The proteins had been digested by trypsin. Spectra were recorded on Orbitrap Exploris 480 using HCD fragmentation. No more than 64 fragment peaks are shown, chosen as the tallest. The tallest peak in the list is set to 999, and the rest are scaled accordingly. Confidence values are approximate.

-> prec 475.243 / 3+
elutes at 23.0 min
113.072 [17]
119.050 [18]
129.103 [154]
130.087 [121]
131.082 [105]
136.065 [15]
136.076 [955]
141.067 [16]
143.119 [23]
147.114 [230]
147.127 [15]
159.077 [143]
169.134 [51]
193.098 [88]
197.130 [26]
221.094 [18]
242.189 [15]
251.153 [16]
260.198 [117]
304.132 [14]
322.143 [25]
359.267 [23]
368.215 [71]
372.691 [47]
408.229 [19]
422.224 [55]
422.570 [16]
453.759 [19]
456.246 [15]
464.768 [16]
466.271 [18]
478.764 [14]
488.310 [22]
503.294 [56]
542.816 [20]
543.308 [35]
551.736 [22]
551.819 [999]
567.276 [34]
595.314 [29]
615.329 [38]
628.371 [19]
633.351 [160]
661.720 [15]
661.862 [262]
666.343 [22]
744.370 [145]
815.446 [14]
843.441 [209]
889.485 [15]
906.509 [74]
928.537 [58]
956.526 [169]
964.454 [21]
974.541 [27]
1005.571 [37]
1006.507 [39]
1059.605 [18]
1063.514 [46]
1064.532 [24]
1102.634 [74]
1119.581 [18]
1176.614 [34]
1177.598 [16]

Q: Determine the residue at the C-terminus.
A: Lysine [K].

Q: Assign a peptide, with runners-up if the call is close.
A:
1) LHMGQVYETFAK (0.99)

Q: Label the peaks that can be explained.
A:
* 129.103 = y1-H2O
* 130.087 = y1-NH3
* 136.076 = imm Y
* 147.114 = y1
* 251.153 = b2
* 466.271 = y4
* 567.276 = b5
* 595.314 = y5
* 666.343 = b6
Probably co-isolated: TGYPVFRDEVLK, 3+, precursor 475.26. Ions: b2 159.077, y2 260.198, b3 322.143, y3 359.267, y4 488.310, y7 906.509, y9 1102.634